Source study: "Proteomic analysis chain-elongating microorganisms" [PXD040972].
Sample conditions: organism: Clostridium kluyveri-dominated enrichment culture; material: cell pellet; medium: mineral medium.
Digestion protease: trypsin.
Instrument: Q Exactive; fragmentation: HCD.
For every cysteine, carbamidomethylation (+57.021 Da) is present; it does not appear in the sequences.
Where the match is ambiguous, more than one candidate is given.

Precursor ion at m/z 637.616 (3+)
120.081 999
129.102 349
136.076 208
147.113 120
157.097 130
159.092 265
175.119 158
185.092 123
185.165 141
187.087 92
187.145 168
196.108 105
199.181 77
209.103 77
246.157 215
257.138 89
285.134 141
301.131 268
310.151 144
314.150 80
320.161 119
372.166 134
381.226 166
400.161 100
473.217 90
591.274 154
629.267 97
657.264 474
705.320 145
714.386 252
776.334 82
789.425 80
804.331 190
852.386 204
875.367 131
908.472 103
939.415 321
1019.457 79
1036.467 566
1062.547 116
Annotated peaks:
m/z 175.119: y1
m/z 246.157: y2
m/z 591.274: y5
m/z 705.320: y6
m/z 852.386: y7
m/z 939.415: y8
m/z 1036.467: y9
m/z 285.134: b2
m/z 400.161: b3
m/z 657.264: b6
m/z 804.331: b7
m/z 875.367: b8
m/z 257.138: a2
m/z 372.166: a3
m/z 629.267: a6
m/z 776.334: a7
m/z 157.097: internal-PS-CO
m/z 185.092: internal-PS
m/z 120.081: imm F
Matches:
1) HFDAGEFAPSFNSEEAR | 0.99
PTMs: none | Formula: C84H115N23O29 | Calculated mass: 1909.8231 Da | Intensity explained: 59% | Backbone bonds with an ion: 11 of 16 | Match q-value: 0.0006